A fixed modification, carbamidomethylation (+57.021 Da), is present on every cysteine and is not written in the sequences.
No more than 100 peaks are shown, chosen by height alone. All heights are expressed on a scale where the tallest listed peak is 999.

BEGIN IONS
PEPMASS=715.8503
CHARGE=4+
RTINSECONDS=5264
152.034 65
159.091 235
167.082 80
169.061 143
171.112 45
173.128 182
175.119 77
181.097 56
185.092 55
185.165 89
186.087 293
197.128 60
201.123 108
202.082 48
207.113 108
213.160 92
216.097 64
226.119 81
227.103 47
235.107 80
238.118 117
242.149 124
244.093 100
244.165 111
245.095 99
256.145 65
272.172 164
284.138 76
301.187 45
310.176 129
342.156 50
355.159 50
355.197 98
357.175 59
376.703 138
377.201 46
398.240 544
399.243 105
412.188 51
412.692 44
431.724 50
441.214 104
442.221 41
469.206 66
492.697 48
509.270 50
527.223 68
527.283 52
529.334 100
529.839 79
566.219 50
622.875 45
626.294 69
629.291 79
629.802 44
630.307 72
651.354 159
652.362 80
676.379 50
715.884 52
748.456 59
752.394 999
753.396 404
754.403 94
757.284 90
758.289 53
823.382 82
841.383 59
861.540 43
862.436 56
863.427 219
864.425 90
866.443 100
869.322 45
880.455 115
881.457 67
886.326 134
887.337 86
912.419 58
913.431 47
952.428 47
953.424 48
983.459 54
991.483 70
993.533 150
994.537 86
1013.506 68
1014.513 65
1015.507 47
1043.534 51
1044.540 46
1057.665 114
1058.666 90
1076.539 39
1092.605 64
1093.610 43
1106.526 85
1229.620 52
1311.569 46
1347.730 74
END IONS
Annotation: imm. W = 159.091 | b2-NH3 = 169.061 | b2 = 186.087 | int(GSA) = 216.097 | int(GGE) = 244.093 | y2 = 244.165 | y3 = 301.187 | int(PQE) = 355.159 | int(PSAV) = 355.197 | y7(2+) = 376.703 | y7(2+) M+1 = 377.201 | y4 = 398.240 | y4 M+1 = 399.243 | y8-H2O(2+) = 431.724 | y5-H2O = 509.270 | int(PWGGE) = 527.223 | y5 = 527.283 | int(PWGGEV) = 626.294 | y7 = 752.394 | y7 M+1 = 753.396 | y7 M+2 = 754.403 | y8-H2O = 862.436 | y8-NH3 = 863.427 | y8-NH3 M+1 = 864.425 | y8 = 880.455 | y8 M+1 = 881.457 | y9 = 993.533 | y9 M+1 = 994.537 | y10 = 1092.605 | y10 M+1 = 1093.610 | y13 = 1347.730
Putative peptide: GQPWGGEVGSAAANSGSPSAVLQPQEPGPK
Confidence: fairly confident, 90%
Mods: none
Matched intensity: 48%
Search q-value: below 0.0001
Protein match: Peptidoglycan-binding protein, putative (SPO3617, Q5LME6)
Location: 249-278
Organism: Ruegeria pomeroyi
Likely co-fragmented peptide: FGHNEGDEPM[Oxidation]FTNPIMYK, charge 3, m/z 714.98; its peaks: y2 = 310.176 | b3 = 342.156 | y3 = 441.214 | y5 = 651.354 | y7 = 866.443 | y8 = 1013.506

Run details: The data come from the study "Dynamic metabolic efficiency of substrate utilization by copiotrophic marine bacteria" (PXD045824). Species in the dataset: Alteromonas macleodii and Ruegeria pomeroyi DSS-3. Recorded for this sample: strain: DSS-3; material: cells; medium: acetate. Enzyme: trypsin. MS/MS acquired on Orbitrap Fusion.